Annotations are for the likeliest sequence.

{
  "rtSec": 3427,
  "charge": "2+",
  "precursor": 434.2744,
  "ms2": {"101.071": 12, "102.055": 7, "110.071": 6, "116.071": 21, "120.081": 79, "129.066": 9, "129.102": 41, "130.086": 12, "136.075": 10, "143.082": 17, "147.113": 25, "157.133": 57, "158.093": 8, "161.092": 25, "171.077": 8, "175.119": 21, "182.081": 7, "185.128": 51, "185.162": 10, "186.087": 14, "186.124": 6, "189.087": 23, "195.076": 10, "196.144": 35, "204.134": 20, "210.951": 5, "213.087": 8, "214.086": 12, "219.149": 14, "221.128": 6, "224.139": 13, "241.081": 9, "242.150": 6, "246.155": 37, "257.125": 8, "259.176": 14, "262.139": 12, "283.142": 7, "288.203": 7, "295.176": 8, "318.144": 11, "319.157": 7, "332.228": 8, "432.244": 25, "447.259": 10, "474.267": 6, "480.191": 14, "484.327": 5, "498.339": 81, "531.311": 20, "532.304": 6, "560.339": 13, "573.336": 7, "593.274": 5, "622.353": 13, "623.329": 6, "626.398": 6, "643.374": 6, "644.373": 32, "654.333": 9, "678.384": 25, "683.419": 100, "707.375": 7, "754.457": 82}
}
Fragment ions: 101.07 (immonium Q), 157.13 (a2), 158.09 (y1-NH3), 175.12 (y1), 185.13 (b2), 224.14 (b3-H2O), 242.15 (b3), 257.13 (int(AGQ)), 283.14 (int(GQP)), 288.20 (y2), 498.34 (y4), 626.40 (y5), 683.42 (y6), 754.46 (y7)
Sequence: IAGQPLLR, 0.99
Theoretical neutral mass: 866.5338 Da | Cleavages seen: 6 of 7
Further peaks fit a co-eluting peptide: FM[Oxidation]NAIM[Oxidation]LDGKK, 3+, precursor 433.89. Ions: 147.11 (y1), 332.23 (y3), 447.26 (y4), 480.19 (b4), 560.34 (y5), 593.27 (b5), 707.38 (y6)

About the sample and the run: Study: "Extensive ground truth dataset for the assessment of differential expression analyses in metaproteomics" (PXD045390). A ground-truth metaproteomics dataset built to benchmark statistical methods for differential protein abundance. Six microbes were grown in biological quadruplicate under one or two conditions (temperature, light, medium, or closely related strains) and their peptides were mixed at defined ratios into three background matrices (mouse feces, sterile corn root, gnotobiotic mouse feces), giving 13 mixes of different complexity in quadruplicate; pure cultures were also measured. Digest: trypsin. Instrument and fragmentation method: Orbitrap Exploris 480, HCD.